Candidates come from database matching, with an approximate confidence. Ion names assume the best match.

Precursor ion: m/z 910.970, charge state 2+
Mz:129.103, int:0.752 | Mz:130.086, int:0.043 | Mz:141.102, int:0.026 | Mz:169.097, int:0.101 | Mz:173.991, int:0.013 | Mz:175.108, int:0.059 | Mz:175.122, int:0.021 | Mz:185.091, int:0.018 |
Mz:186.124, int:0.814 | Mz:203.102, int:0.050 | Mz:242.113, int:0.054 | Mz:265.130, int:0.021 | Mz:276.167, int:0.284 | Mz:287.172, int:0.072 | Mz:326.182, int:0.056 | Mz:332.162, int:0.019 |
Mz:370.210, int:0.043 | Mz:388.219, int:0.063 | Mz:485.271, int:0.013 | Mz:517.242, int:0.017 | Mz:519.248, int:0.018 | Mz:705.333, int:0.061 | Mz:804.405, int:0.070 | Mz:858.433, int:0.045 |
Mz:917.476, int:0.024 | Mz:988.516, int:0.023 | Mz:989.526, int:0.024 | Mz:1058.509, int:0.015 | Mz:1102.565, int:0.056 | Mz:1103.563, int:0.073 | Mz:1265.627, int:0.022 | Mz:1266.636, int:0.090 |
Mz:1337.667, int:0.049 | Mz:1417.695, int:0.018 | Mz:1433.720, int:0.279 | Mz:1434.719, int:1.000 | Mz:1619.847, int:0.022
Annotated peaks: 175.122 y1 +R, 276.167 y2 +T, 519.248 y4 +QD, 705.333 y5 +W, 804.405 y6 +V, 917.476 y7 +I, 988.516 y8 +A, 1102.565 y9 +N, 1265.627 y10 +Y, 1433.720 y12 +PA, 203.102 b2 +TT, 388.219 b4 +GK, 485.271 b5 +P, 185.091 b2-H2O, 242.113 b3-H2O, 370.210 b4-H2O, 175.108 a2, 287.172 internal-TGK, 332.162 internal-PAY, 517.242 internal-PAYNA, 989.526 y8 13C, 1103.563 y9 13C
Hits: {"TTGKPAYNAIVWQDTR": "confident, 99%"}
Explained intensity: 31%
Cleavages seen: 12 of 15
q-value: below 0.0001
Protein match: Glycerol kinase GlpK (glpK, A0ACD4B1M4)
Position in protein: 91-106
Precursor neutral mass: 1819.925 Da
Order taken from the database: G3-K4, Q13-D14

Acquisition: The biological material was derived from Microbacterium sp. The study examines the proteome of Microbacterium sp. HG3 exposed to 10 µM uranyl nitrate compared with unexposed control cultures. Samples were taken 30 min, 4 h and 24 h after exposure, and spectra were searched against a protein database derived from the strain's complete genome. Experimental condition: strain: HG3. Protein cleavage by trypsin. The instrument in this experiment was Q Exactive HF.